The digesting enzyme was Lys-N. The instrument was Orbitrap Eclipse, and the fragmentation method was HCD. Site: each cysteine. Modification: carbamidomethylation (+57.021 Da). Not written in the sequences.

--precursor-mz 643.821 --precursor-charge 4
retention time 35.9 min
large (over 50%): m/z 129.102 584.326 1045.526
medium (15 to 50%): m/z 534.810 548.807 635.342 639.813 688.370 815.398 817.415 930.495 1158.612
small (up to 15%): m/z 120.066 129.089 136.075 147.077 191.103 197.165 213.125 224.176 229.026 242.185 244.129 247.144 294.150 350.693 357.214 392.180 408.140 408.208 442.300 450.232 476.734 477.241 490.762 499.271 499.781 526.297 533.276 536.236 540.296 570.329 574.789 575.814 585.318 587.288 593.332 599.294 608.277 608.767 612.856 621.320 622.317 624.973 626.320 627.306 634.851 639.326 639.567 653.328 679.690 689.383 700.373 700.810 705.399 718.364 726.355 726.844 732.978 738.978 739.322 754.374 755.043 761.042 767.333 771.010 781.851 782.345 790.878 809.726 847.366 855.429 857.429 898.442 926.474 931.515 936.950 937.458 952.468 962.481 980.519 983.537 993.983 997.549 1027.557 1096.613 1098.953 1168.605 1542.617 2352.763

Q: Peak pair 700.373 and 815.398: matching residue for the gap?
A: Spacing 115.025 -> aspartate (D), residue mass 115.027.

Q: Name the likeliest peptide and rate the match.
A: KYEDIKSKEEQELHDIHSTRS
Probability correct: 0.99

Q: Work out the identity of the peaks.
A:
y4 450.23
y5 587.29
y5²⁺ 294.15
y6 700.37
y6²⁺ 350.69
y7 815.40
y7²⁺ 408.21
y8 952.47
y8²⁺ 476.73
y9²⁺ 533.28
y12²⁺ 726.36
y13²⁺ 790.88
y15²⁺ 898.44
y15³⁺ 599.29
y16²⁺ 962.48
y17³⁺ 679.69
y19³⁺ 761.04
b4 536.24
b12²⁺ 754.37
b15²⁺ 936.95
b15³⁺ 624.97
y13-H2O²⁺ 781.85
y13-NH3²⁺ 782.35
precursor-H2O⁴⁺ 639.33
precursor-NH3⁴⁺ 639.57
immonium Y 136.08
precursor-NH3⁴⁺ 13C 639.81
b15²⁺ 13C 937.46
Further peaks fit a co-eluting peptide: KIDLENRQVAT, 2+, precursor 643.86. Ions: y1 120.07, y2 191.10, b2 242.19, b3 357.21, y7 817.42, b8 997.55, y9 1045.53, b9 1096.61, y10 1158.61